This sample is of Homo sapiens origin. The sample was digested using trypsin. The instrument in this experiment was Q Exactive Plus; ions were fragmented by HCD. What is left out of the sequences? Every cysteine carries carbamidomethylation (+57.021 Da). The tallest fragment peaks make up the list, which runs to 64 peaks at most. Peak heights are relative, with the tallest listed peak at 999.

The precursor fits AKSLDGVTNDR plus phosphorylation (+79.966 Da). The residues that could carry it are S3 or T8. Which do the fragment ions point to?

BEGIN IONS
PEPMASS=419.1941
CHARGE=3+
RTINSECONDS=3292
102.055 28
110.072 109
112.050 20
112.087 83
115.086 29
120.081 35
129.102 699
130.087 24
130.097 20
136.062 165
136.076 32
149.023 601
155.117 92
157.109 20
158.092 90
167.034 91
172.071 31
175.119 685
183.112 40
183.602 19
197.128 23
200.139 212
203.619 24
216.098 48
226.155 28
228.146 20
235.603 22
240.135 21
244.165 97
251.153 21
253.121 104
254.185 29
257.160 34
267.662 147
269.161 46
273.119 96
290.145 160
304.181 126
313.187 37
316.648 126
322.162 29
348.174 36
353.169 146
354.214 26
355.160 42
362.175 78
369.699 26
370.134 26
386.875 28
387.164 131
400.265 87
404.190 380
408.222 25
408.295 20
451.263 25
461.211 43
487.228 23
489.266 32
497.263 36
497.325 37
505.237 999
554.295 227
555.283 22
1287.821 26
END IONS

S3 is the site: AKS(+79.97)LDGVTNDR. When tested against y4^2+ at 253.121 and y4 at 505.237, the placement at S3 holds and the placement at T8 does not.

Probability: 0.98
Fragment ions: 112.087 R-NH3 immonium, 157.109 y1-H2O, 158.092 y1-NH3, 175.119 y1, 183.112 b2-NH3, 200.139 b2, 216.098 int(TN), 253.121 y4^2+, 269.161 b3-H3PO4, 273.119 y2-NH3, 290.145 y2, 322.162 y6-H2O^2+, 387.164 y3-NH3, 404.190 y3, 487.228 y4-H2O, 505.237 y4, 554.295 b6-H3PO4